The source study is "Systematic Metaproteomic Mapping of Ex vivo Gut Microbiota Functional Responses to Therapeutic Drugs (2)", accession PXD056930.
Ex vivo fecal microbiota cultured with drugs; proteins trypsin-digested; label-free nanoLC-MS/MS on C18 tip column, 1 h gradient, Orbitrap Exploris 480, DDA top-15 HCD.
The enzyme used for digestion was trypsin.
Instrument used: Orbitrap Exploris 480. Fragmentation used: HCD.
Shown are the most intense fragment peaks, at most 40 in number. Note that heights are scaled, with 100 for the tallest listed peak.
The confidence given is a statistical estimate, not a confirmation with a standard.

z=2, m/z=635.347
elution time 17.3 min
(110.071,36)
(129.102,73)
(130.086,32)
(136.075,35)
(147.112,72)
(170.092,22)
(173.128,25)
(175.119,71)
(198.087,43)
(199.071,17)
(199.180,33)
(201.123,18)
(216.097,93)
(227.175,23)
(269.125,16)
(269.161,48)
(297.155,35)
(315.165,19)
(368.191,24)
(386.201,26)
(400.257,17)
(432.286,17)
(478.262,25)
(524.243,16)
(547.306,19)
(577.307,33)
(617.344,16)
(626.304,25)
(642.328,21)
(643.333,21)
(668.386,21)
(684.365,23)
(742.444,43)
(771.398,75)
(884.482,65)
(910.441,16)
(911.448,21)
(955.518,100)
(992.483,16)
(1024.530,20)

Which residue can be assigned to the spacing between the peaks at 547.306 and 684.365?
They sit 137.059 apart, and that matches histidine (H) (residue mass 137.059).

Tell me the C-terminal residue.
K (lysine).

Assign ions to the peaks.
147.11	y1
547.31	y5
684.37	y6
771.40	y7
884.48	y8
955.52	y9
478.26	y9^2
216.10	b3
315.17	b4
386.20	b5
129.10	y1-18
130.09	y1-17
198.09	b3-18
297.16	b4-18
368.19	b5-18
992.48	b11-18
173.13	internal TV-28
201.12	internal TV
110.07	H immonium

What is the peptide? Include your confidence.
GGTVALSHDATIK [confident]

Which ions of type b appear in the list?
b3, b4 and b5.

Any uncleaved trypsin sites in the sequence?
The peptide contains none.